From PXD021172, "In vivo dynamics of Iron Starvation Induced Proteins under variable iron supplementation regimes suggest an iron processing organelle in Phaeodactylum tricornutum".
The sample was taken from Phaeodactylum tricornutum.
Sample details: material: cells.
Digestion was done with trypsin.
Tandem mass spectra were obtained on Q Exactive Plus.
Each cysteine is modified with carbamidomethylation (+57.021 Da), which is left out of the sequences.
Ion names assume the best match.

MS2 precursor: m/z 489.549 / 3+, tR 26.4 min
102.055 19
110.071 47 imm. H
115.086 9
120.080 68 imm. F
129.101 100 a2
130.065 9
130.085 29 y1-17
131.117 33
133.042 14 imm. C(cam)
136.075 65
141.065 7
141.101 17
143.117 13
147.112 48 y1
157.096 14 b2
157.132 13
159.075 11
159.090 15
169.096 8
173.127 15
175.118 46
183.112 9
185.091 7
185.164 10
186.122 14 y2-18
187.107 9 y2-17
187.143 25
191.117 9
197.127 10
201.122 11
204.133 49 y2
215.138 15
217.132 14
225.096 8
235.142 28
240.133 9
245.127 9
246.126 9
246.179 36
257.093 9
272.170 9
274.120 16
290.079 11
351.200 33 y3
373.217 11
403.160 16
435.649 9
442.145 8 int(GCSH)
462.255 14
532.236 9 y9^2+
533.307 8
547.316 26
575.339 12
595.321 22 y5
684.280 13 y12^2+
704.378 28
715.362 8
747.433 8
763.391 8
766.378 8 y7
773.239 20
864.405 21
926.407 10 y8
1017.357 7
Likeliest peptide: VGCSHCGNPFFGK
Estimated confidence: 99%
Mods: only the fixed ones
Calculated mass: 1465.6231 Da
Explained intensity: 40%
From protein: Peptidase A1 domain-containing protein (PTTT1_LOCUS16249, A0A8J9X5F9)
Location: 55-67
Stretches of unproven order: C3-S4, G7-N8, P9-F10